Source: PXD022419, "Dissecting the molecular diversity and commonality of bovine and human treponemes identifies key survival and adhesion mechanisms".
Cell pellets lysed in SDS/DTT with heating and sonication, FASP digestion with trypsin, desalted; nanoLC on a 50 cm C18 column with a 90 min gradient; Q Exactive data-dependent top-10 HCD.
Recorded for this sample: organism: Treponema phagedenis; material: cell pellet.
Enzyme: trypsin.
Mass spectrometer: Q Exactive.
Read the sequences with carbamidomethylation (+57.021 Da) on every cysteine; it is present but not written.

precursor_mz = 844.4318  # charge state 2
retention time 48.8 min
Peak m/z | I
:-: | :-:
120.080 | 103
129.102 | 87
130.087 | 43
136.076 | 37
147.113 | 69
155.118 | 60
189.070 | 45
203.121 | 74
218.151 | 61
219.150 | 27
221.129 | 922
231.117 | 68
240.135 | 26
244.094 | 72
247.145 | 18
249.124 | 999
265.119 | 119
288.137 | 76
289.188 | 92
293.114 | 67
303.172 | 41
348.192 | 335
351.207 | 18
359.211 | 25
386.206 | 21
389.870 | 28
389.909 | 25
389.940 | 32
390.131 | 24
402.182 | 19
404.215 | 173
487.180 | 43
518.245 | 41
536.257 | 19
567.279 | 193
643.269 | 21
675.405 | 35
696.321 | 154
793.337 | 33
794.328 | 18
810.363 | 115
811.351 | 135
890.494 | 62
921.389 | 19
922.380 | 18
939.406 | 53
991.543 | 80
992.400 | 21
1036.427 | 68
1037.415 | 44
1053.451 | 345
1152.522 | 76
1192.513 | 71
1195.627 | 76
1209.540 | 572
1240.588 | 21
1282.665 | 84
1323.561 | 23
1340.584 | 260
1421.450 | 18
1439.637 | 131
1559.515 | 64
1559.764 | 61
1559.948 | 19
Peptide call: EYISGFTGSAGTAVVTK
Estimated confidence: 0.90
Error: +1.5 ppm
Share of listed intensity explained: 13%
Bond coverage: 7 of 16
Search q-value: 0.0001
Source protein: Aminopeptidase P family protein (FUT82_13130, A0A0B7GR24)
Protein positions: 43-59
Measured neutral mass: 1686.849 Da
Order not shown by the fragments: E1-Y2, G5-F6, G8-A10, G11-T16
Peaks accounted for:
120.08 imm F
129.10 y1-H2O
130.09 y1-NH3
136.08 imm Y
147.11 y1
265.12 a2
293.11 b2
675.41 y7
890.49 y10
991.54 y11
1195.63 y13
1282.67 y14
Probably co-isolated: TFVMGVNENEYDAAK/2 at m/z 844.39, with y2 218.15, b2 249.12, y3 289.19, b3 348.19, y4 404.22, b5 536.26, y5 567.28, y6 696.32, y7 810.36, y8 939.41, y9 1053.45, y10 1152.52, y11 1209.54, y12 1340.58